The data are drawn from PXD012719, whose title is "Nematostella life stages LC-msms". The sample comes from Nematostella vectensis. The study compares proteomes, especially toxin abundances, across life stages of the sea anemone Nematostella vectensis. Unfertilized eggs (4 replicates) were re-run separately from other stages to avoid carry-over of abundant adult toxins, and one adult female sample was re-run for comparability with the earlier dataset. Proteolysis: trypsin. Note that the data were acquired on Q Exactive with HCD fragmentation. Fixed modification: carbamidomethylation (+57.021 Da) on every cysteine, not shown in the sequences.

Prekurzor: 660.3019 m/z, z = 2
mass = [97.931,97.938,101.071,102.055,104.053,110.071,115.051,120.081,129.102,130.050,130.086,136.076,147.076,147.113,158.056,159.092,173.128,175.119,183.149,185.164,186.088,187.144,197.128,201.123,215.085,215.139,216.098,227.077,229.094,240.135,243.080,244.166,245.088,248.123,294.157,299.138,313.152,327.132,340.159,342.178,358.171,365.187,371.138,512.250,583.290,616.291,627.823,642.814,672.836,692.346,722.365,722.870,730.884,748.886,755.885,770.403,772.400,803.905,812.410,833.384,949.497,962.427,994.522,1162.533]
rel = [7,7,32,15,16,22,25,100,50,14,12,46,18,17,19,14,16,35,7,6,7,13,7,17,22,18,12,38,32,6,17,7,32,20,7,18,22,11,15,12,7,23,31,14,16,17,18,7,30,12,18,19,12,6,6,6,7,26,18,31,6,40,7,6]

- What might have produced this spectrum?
  1. [+43.0058]-NSLESYAFSMK (90%)

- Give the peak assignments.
  - y1, 147.113
- y3, 365.187
- y4, 512.250
- y5, 583.290
- y7, 833.384
- y8, 962.427
- y10, 1162.533
- b1, 158.056
- b2, 245.088
- b3, 358.171
- y1-H2O, 129.102
- y1-NH3, 130.086
- b2-H2O, 227.077
- b3-H2O, 340.159
- imm E, 102.055
- imm M, 104.053
- imm F, 120.081
- imm Y, 136.076